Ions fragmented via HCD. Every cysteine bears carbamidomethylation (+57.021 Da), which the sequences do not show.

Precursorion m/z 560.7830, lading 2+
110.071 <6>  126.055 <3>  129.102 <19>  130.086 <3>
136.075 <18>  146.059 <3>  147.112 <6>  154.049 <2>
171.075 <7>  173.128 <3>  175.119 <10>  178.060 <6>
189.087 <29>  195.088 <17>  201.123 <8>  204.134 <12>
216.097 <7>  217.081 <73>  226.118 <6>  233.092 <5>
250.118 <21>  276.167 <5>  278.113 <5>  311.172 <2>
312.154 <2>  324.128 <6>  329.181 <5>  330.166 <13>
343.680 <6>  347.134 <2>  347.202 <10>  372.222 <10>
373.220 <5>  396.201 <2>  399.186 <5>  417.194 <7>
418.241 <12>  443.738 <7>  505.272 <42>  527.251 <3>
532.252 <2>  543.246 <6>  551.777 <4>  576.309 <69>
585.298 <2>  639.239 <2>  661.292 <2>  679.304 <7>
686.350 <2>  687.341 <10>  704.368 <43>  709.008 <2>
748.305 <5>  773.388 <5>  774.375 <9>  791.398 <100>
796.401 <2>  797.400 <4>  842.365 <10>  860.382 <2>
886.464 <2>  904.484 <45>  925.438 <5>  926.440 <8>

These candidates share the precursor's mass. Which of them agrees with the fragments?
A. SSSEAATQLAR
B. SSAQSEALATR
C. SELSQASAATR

C (SELSQASAATR). Matching b and y ions: 1 for A, 5 for B and 13 for C.

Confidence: 99%
Peak identities:
LS-28 internal: 173.128
y1: 175.119
a2: 189.087
LS internal: 201.123
SQ internal: 216.097
b2: 217.081
y2: 276.167
LSQ-18 internal: 311.172
b3-18: 312.154
LSQ internal: 329.181
b3: 330.166
y7-18^2: 343.680
y3: 347.202
y8^2: 396.201
b4-18: 399.186
b4: 417.194
y4: 418.241
y9-18^2: 443.738
y5: 505.272
p-18^2: 551.777
y6: 576.309
y7-18: 686.350
y7-17: 687.341
y7: 704.368
y8-18: 773.388
y8: 791.398
y9: 904.484